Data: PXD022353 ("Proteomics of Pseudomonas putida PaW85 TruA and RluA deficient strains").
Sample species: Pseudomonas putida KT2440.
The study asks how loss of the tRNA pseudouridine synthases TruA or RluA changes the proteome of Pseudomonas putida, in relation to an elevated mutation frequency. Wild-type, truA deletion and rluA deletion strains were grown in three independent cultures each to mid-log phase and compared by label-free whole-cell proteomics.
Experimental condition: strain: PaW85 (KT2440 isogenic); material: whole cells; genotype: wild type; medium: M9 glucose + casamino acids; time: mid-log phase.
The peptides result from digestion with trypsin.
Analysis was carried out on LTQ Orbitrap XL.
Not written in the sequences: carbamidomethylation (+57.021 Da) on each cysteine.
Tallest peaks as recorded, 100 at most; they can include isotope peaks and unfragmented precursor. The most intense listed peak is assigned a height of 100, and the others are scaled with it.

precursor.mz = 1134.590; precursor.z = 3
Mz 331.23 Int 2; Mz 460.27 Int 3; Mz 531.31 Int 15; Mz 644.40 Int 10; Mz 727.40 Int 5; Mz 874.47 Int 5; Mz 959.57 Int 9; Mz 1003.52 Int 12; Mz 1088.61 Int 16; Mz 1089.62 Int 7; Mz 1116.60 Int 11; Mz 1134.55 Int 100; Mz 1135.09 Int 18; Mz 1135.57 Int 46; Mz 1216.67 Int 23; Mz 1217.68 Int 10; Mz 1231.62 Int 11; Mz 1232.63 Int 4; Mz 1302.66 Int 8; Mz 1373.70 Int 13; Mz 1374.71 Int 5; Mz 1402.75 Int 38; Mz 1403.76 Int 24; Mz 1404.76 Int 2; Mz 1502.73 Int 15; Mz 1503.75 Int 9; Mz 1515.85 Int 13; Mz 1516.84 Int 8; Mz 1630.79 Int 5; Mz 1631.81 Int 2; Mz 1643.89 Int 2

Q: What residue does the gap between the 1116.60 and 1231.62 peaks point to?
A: The step is 115.02; aspartate (D) has residue mass 115.03 and matches it.

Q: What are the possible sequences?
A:
1) RAGISELFELDAAEQQQLWQETTLLAEALK (prob. 0.99)

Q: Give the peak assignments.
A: 1402.75 y_12+; 1403.76 y_12+ iso1; 1216.67 y_11+; 1088.61 y_10+; 1502.73 b_14+; 531.31 y_5+; 1373.70 b_13+; 1515.85 y_13+; 1003.52 b_9+; 1116.60 b_10+; 1231.62 b_11+; 1217.68 y_11+ iso1; 644.40 y_6+; 959.57 y_9+; 1302.66 b_12+; 1089.62 y_10+ iso1; 874.47 b_8+; 1630.79 b_15+; 1374.71 b_13+ iso1; 727.40 b_7+; 1232.63 b_11+ iso1; 460.27 y_4+; 1643.89 y_14+; 1404.76 y_12+ iso2; 331.23 y_3+

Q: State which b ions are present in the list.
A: b7, b8, b9, b10, b11, b12, b13, b14 and b15.

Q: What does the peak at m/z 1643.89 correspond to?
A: The ion at m/z 1643.89 is y_14+, corresponding to the last 14 residues (QLWQETTLLAEALK), charge 1+.

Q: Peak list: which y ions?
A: y3, y4, y5, y6, y9, y10, y11, y12, y13 and y14.